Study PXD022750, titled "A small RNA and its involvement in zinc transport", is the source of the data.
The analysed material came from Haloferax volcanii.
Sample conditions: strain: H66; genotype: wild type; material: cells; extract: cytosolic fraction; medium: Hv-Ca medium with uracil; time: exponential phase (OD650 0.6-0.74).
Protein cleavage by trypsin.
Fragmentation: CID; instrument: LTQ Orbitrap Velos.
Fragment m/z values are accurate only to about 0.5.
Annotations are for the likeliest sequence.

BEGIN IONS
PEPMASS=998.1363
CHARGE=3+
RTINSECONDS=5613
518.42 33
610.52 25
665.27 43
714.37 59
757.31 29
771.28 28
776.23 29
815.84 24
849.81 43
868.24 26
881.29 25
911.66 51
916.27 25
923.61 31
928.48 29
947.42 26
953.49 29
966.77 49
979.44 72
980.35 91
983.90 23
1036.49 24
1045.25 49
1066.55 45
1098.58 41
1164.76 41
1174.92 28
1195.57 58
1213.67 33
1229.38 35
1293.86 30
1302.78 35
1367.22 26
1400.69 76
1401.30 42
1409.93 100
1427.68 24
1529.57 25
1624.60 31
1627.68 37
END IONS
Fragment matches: 665.27 y_5, 714.37 b_13 2+, 757.31 b_7, 849.81 b_16 2+, 979.44 y_8, 1066.55 y_9, 1098.58 b_10, 1164.76 b_22 2+, 1195.57 y_10, 1213.67 b_11, 1229.38 b_23 2+, 1293.86 b_24-H2O 2+, 1302.78 b_24 2+, 1400.69 b_26-H2O 2+, 1409.93 b_26 2+, 1427.68 b_13, 1627.68 b_15
ID: IEQGDDVEIVDDVAEAVESGQEEFTIR
Certainty: good, 90%
Also possible: -
PTMs: none | Molecular formula: C126H198N32O52 | Precursor mass error: +1.3 ppm | Matched intensity: 51% | Bond coverage: 13 of 26 | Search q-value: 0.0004 | Protein match: Aconitate hydratase (JK351_12375, A0A8T5CD12) | Position in protein: 585-611 | Species: Haloferax volcanii | Neutral mass: 2991.387 Da | Order not shown by the fragments: I1-V7, E8-V10, D12-V13, A14-E15, G20-E22, T25-I26